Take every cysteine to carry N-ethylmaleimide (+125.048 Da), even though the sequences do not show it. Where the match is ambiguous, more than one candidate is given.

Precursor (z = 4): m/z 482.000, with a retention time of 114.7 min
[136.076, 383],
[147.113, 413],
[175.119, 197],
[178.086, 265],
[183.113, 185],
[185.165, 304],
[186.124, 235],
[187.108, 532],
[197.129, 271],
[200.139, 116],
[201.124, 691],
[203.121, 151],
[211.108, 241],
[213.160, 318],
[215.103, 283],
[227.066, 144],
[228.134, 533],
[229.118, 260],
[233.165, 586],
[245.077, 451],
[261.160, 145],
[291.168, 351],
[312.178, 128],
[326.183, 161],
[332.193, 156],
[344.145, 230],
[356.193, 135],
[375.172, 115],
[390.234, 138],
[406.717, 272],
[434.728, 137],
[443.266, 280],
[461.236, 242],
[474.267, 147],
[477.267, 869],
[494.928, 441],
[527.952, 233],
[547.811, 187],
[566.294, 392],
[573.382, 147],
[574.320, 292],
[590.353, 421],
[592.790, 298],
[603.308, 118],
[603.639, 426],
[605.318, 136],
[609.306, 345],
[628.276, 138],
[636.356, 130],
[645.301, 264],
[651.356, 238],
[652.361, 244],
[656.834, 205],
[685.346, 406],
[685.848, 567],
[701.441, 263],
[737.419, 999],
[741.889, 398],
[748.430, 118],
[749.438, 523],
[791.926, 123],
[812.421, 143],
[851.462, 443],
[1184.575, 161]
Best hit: VEDVLGKGWETHIEGQK
Probability: 99%
PTMs: none
Chemical formula: C85H133N23O28
Calculated mass: 1923.9690 Da
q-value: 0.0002
From protein: Dynein heavy chain, cytoplasmic (Dhc64C, P37276)
Location: 659-675
Species: Drosophila melanogaster
Order not shown by the fragments: G8-E10, G15-Q16
Peak labels: 147.113: y1, 201.124: a2, 211.108: b2-H2O, 229.118: b2, 332.193: y3, 344.145: b3, 356.193: y6++, 406.717: y7++, 461.236: y4, 494.928: y13+++, 527.952: y14+++, 566.294: y15+++, 574.320: y5, 592.790: y10++, 609.306: y16+++, 656.834: y11++, 685.346: y12++, 685.848: y12++ isotope, 741.889: y13++, 812.421: y7, 1184.575: y10

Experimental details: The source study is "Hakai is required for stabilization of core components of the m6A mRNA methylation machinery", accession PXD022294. Source species: Drosophila melanogaster. Experimental condition: strain: S2R+; material: cells; genotype: control knockdown (lacZ dsRNA). Cleavage enzyme: trypsin. The mass spectrometer used was Q Exactive Plus, with HCD as the fragmentation method.